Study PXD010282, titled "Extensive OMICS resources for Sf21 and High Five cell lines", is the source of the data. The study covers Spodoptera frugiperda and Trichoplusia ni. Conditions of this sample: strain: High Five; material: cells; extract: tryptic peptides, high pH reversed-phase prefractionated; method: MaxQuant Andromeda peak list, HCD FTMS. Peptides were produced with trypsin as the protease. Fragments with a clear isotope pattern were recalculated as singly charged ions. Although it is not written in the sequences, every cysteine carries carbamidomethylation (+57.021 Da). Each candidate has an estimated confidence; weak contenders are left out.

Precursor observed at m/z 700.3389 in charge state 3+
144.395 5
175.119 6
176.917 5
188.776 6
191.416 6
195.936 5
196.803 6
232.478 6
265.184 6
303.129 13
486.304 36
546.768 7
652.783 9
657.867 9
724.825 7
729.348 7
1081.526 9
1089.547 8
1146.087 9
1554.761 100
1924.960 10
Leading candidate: TSNLEPSSTTENQSHPTIR
Assignment confidence: 0.90
Competing matches: none
Molecular formula: C85H139N27O35
Monoisotopic mass: 2097.9927 Da
Share of listed intensity explained: 62%
Bonds covered: 6 of 18
From protein: Uncharacterized protein LOC113504249 (LOC113504249, A0A7E5WNC8)
Position in protein: 1158-1176
Measured neutral mass: 2097.995 Da
Annotated peaks: 1554.761 y14 | 486.304 y4 | 303.129 b3 | 1081.526 y9 | 729.348 b7 | 175.119 y1